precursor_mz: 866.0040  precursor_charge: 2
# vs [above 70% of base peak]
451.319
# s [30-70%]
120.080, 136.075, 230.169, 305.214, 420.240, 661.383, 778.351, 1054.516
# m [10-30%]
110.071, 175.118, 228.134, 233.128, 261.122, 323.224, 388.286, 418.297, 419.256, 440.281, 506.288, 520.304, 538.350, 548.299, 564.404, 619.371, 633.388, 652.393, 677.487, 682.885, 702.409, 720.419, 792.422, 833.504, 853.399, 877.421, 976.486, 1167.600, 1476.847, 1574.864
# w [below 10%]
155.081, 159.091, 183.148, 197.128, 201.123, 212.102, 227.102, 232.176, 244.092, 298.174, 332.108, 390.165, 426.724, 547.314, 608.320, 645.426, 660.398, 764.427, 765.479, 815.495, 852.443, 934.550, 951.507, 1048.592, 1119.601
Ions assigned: 451.319 y1 | 564.404 y2 | 677.487 y3 | 420.240 b1 | 548.299 b2 | 661.383 b3 | 792.422 b4 | 1054.516 b6 | 1167.600 b7 | 520.304 a2 | 633.388 a3 | 764.427 a4 | 120.080 F immonium | 305.214 cleaved tag
Match: [TMTpro]-DQLMFDLLK[TMTpro] [very high, 99%]
Modified residues: a TMTpro tag on the N-terminus and a TMTpro tag on K9
Calculated monoisotopic mass: 1729.9934 Da
Error: +0.0 ppm
Matched intensity: 37%
Bonds covered: 7 of 8
Residues the ladder does not order: F5-D6

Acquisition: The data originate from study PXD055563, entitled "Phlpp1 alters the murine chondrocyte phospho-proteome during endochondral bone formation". The sample was sourced from Mus musculus. Conditions of this sample: material: chondrocytes; extract: total protein (unenriched); fraction: 11. The enzyme used for digestion was trypsin. Spectra from Orbitrap Fusion Lumos.